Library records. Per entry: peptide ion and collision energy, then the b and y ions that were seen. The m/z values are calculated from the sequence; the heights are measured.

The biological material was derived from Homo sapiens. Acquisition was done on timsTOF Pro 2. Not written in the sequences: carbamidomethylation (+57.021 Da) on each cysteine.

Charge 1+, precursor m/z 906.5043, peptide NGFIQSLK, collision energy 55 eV
319.140 : 1.000 [b3+], 347.229 : 0.595 [y3+]
432.224 : 0.821 [b4+], 475.287 : 0.561 [y4+]
560.283 : 0.451 [b5+], 588.372 : 0.462 [y5+]
647.315 : 0.382 [b6+], 760.399 : 0.330 [b7+]
792.461 : 0.480 [y7+]

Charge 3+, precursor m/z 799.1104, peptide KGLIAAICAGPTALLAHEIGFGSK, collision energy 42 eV
234.145 : 0.643 [y2+], 291.166 : 0.345 [y3+]
412.292 : 0.821 [b4+], 414.244 : 0.357 [b8++]
437.725 : 0.702 [y8++], 438.235 : 0.447 [y4+]
483.329 : 0.387 [b5+], 495.256 : 0.470 [y5+]
554.366 : 0.560 [b6+], 577.324 : 0.548 [b12++]
586.327 : 0.494 [y11++], 608.340 : 0.720 [y6+]
612.842 : 0.327 [b13++], 621.846 : 1.000 [y12++]
667.450 : 0.351 [b7+], 720.896 : 0.756 [y14++]
737.383 : 0.506 [y7+], 749.407 : 0.548 [y15++]
784.925 : 0.500 [y16++], 827.481 : 0.303 [b8+]
864.941 : 0.452 [y17++], 874.442 : 0.768 [y8+]
894.495 : 0.363 [b18++], 898.518 : 0.322 [b9+]
945.479 : 0.435 [y9+], 955.539 : 0.589 [b10+]
957.001 : 0.685 [y19++], 979.548 : 0.690 [b20++]
992.520 : 0.613 [y20++], 1049.062 : 0.500 [y21++]
1058.563 : 0.530 [y10+], 1081.593 : 0.202 [b22++]
1134.115 : 0.238 [y23++], 1153.640 : 0.488 [b12+]
1171.647 : 0.143 [y11+], 1224.677 : 0.131 [b13+]
1242.684 : 0.220 [y12+], 1343.732 : 0.155 [y13+]
1440.785 : 0.357 [y14+], 1450.845 : 0.530 [b15+]

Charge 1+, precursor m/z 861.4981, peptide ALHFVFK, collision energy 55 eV
322.187 : 1.000 [b3+], 393.250 : 0.920 [y3+]
469.256 : 0.904 [b4+], 540.318 : 0.080 [y4+]
568.324 : 0.640 [b5+], 677.377 : 0.608 [y5+]
715.393 : 0.288 [b6+], 790.461 : 0.560 [y6+]